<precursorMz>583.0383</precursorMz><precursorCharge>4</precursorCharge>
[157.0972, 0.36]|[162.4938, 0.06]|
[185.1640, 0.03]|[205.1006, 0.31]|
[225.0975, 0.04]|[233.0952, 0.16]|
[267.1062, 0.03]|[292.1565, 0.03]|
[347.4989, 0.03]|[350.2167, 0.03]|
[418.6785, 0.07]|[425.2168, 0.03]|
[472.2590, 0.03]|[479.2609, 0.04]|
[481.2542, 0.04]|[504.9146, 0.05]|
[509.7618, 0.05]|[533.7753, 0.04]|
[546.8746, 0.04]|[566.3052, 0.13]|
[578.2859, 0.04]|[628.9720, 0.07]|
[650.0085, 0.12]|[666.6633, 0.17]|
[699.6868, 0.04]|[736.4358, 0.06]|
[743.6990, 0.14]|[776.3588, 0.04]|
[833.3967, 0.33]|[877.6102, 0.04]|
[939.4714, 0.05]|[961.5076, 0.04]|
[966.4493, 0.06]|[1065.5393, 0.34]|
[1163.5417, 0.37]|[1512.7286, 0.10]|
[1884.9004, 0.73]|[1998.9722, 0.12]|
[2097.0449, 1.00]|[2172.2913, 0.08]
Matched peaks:
mz,ion
833.3967,y8
961.5076,y9 +K
481.2542,y9++
509.7618,y10++ +G
566.3052,y11++ +L
1884.9004,y17
628.9720,y17+++
666.6633,y18+++ +I
2097.0449,y19 +V
699.6868,y19+++
233.0952,b2 +TM
205.1006,a2
267.1062,internal HE
350.2167,internal VIH
479.2609,internal VIHE
Peptide: TMVIHEKEDDLGKGGNEESLK
Posterior probability: 0.90
Modified residues: none | Formula: C97H161N27O37S | Mass error: -1.1 ppm | Explained intensity: 58% | Backbone bonds with an ion: 7 of 20 | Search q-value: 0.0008 | Observed mass: 2328.124 Da

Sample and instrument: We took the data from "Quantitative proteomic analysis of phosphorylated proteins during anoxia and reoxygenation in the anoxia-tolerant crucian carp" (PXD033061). Species sampled: Carassius carassius. Experimental condition: material: brain; extract: phosphopeptides (TiO2 enrichment). The peptides come from proteins digested with trypsin. Recorded on Q Exactive.